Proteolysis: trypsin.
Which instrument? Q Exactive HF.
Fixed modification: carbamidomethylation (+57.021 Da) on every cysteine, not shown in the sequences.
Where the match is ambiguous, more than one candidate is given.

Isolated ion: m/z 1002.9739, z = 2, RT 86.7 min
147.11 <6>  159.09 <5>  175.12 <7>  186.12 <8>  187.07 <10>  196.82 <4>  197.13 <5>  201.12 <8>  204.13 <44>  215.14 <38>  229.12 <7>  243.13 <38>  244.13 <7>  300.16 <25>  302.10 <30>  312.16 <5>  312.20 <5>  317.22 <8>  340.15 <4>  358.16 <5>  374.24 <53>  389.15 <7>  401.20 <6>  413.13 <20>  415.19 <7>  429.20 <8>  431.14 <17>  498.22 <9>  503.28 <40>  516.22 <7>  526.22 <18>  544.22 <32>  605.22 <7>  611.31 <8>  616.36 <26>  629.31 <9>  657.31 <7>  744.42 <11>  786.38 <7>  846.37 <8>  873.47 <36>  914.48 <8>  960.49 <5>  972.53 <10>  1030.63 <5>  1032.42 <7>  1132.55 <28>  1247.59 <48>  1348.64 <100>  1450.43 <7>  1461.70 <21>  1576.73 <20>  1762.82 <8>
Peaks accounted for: 147.11 = y1, 204.13 = y2, 317.22 = y3, 374.24 = y4, 503.28 = y5, 616.36 = y6, 744.42 = y7, 873.47 = y8, 972.53 = y9, 1132.55 = y10, 1247.59 = y11, 1348.64 = y12, 1576.73 = y14, 1762.82 = y16, 243.13 = b2, 300.16 = b3, 429.20 = b4, 544.22 = b5, 657.31 = b6, 186.12 = y2-18, 526.22 = b5-18, 215.14 = a2, 401.20 = a4, 629.31 = a6, 187.07 = int. EG, 201.12 = int. DI-28, 229.12 = int. DI, 302.10 = int. GED, 340.15 = int. EDI-18, 358.16 = int. EDI, 389.15 = int. CVE
Peptide candidates:
- LEGEDITDCVEQLEGIGK (prob. 0.99)
Elemental formula: C83H137N21O34S
Monoisotopic mass: 2003.9358 Da
Cleavages seen: 16 of 17
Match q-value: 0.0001